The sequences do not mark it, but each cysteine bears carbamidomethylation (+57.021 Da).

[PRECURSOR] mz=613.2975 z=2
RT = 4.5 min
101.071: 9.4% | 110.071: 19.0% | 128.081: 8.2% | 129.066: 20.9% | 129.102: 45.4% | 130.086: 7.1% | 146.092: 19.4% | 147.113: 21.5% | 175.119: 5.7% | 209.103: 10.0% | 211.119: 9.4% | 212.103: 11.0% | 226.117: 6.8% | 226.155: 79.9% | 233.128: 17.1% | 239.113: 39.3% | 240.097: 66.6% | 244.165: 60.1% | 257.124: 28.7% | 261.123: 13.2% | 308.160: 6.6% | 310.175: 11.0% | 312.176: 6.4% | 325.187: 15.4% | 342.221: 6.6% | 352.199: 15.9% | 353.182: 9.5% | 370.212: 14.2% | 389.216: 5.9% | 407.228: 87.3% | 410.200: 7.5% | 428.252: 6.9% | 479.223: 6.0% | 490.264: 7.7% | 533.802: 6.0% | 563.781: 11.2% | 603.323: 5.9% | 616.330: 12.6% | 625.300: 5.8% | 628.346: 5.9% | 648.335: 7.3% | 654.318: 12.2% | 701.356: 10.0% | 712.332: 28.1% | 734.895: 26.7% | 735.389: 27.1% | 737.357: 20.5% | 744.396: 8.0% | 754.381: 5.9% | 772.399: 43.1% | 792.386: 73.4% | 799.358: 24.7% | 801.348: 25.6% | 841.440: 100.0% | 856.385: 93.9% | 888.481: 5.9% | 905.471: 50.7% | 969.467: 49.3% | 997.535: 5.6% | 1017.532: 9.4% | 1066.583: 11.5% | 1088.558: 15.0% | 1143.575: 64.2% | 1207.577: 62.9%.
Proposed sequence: QQIGSSAM[Oxidation]PYK
Chance of being right: 99%
PTMs: oxidation on M8
Chemical formula: C52H84N14O18S
Monoisotopic mass: 1224.5809 Da
Measured neutral mass: 1224.580 Da
Order taken from the database: A7-M8
Labelled peaks:
101.071: 9.4% "a1" | 110.071: 19.0% "unassigned" | 128.081: 8.2% "unassigned" | 129.066: 20.9% "unassigned" | 129.102: 45.4% "y1-H2O" | 130.086: 7.1% "y1-NH3" | 146.092: 19.4% "unassigned" | 147.113: 21.5% "y1" | 175.119: 5.7% "unassigned" | 209.103: 10.0% "unassigned" | 211.119: 9.4% "unassigned" | 212.103: 11.0% "unassigned" | 226.117: 6.8% "unassigned" | 226.155: 79.9% "unassigned" | 233.128: 17.1% "unassigned" | 239.113: 39.3% "b2-H2O" | 240.097: 66.6% "b2-NH3" | 244.165: 60.1% "unassigned" | 257.124: 28.7% "b2" | 261.123: 13.2% "unassigned" | 308.160: 6.6% "unassigned" | 310.175: 11.0% "y2" | 312.176: 6.4% "unassigned" | 325.187: 15.4% "unassigned" | 342.221: 6.6% "unassigned" | 352.199: 15.9% "b3-H2O" | 353.182: 9.5% "b3-NH3" | 370.212: 14.2% "b3" | 389.216: 5.9% "y3-H2O" | 407.228: 87.3% "y3" | 410.200: 7.5% "b4-NH3" | 428.252: 6.9% "unassigned" | 479.223: 6.0% "unassigned" | 490.264: 7.7% "y4-CH4SO" | 533.802: 6.0% "unassigned" | 563.781: 11.2% "unassigned" | 603.323: 5.9% "unassigned" | 616.330: 12.6% "unassigned" | 625.300: 5.8% "y5" | 628.346: 5.9% "unassigned" | 648.335: 7.3% "y6-CH4SO" | 654.318: 12.2% "b7-H2O" | 701.356: 10.0% "unassigned" | 712.332: 28.1% "y6" | 734.895: 26.7% "unassigned" | 735.389: 27.1% "unassigned" | 737.357: 20.5% "unassigned" | 744.396: 8.0% "unassigned" | 754.381: 5.9% "unassigned" | 772.399: 43.1% "unassigned" | 792.386: 73.4% "y8-CH4SO" | 799.358: 24.7% "y7" | 801.348: 25.6% "b8-H2O" | 841.440: 100.0% "unassigned" | 856.385: 93.9% "y8" | 888.481: 5.9% "unassigned" | 905.471: 50.7% "y9-CH4SO" | 969.467: 49.3% "y9" | 997.535: 5.6% "unassigned" | 1017.532: 9.4% "unassigned" | 1066.583: 11.5% "unassigned" | 1088.558: 15.0% "unassigned" | 1143.575: 64.2% "unassigned" | 1207.577: 62.9% "unassigned".

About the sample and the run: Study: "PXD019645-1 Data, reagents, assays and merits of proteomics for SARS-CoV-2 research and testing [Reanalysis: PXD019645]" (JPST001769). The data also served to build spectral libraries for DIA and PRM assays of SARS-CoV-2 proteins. Peptides were produced with trypsin as the protease. Recorded on Orbitrap Fusion Lumos.